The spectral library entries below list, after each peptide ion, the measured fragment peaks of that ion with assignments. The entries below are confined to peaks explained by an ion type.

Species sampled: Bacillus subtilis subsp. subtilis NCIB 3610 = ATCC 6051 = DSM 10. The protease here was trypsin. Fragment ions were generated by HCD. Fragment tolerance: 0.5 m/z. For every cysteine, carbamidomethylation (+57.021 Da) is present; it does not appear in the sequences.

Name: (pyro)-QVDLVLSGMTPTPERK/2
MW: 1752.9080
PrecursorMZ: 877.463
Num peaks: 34
211.16 6 b(2)+
286.12 5 y(2)-NH3+
303.19 12 y(2)+
326.19 21 b(3)+
411.18 66 a(4)+
439.17 100 b(4)+
440.19 14 b(4)+ M+1
510.21 25 a(5)+
512.20 8 y(4)-NH3+
529.31 23 y(4)+
538.20 69 b(5)+
539.24 12 b(5)+ M+1
552.36 6 y(10)++
608.72 16 y(11)++
630.28 3 y(5)+
651.27 14 b(6)+
652.41 4 b(6)+ M+1
658.34 3 y(12)++
709.39 4 y(6)-H2O+
715.00 5 y(13)++
727.33 46 y(6)+
728.41 9 y(6)+ M+1
828.39 21 y(7)+
829.51 6 y(7)+ M+1
868.64 8 p-H2O++
959.42 11 y(8)+
1016.52 38 y(9)+
1017.58 13 y(9)+ M+1
1085.42 3 y(10)-H2O+
1086.40 4 y(10)-NH3+
1103.51 66 y(10)+
1104.59 24 y(10)+ M+1
1198.53 4 y(11)-H2O+
1199.56 4 y(11)-NH3+
Confidence: 0.99

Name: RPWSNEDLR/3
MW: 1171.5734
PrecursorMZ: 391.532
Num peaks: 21
254.24 69 b(2)+
288.24 100 y(2)+
403.17 25 y(3)+
404.12 5 y(3)+ M+1
412.18 5 a(3)+
440.22 17 b(3)+
441.20 4 b(3)+ M+1
509.20 12 b(4)-H2O+ or y(8)++
527.16 11 b(4)+
528.19 3 b(4)+ M+1
532.15 15 y(4)+
533.14 4 y(4)+ M+1
629.22 12 y(5)-NH3+
630.22 3 y(5)-NH3+ M+1
641.19 13 b(5)+
642.19 6 b(5)+ M+1
646.19 10 y(5)+
647.28 4 y(5)+ M+1
716.27 11 y(6)-NH3+
717.26 3 y(6)-NH3+ M+1
733.26 6 y(6)+
Confidence: 0.99